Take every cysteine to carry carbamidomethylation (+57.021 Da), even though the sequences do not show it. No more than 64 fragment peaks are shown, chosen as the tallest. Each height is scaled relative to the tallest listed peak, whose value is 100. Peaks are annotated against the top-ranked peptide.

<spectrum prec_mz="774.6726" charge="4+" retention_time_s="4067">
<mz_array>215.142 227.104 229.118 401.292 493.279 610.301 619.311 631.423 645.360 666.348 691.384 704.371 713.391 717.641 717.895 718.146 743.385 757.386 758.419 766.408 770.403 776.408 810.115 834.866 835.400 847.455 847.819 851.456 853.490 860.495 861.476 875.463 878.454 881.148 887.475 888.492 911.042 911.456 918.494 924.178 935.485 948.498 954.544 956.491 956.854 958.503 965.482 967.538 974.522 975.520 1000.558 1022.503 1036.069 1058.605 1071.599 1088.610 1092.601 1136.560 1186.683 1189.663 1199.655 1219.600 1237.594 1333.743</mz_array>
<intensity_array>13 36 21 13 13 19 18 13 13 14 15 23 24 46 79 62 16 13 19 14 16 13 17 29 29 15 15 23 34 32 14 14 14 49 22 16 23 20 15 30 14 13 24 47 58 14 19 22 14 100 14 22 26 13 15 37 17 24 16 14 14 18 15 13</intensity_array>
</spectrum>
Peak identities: b2 (229.118), y3 (401.292), int ELHL (493.279), y5 (645.360), y24^4 (717.641), y24^4+i (717.895), y24^4+2i (718.146), precursor-NH3^4 (770.403), y21^3 (847.455), y14^2 (853.490), y22^3 (881.148), y7 (887.475), y23^3 (924.178), y16^2 (967.538), b25^3 (974.522), y8 (1000.558), y17^2 (1036.069), y9 (1071.599), y18^2 (1092.601), y10 (1199.655)
Possible identities:
- DLPETLNELHLDHNK[Methyl]IQAIELEDLLR 0.75
- DLPETLNELHLD[Methyl]HNKIQAIELEDLLR 0.05
The peaks do not settle the modification site.
Observed mass: 3094.661 Da

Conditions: Biological source: Homo sapiens. Conditions of this sample: material: kidney biopsy, formalin-fixed paraffin-embedded; clinical group: focal segmental glomerulosclerosis (children). Proteins were digested with trypsin. The spectra come from Q Exactive HF, and fragmentation was by HCD.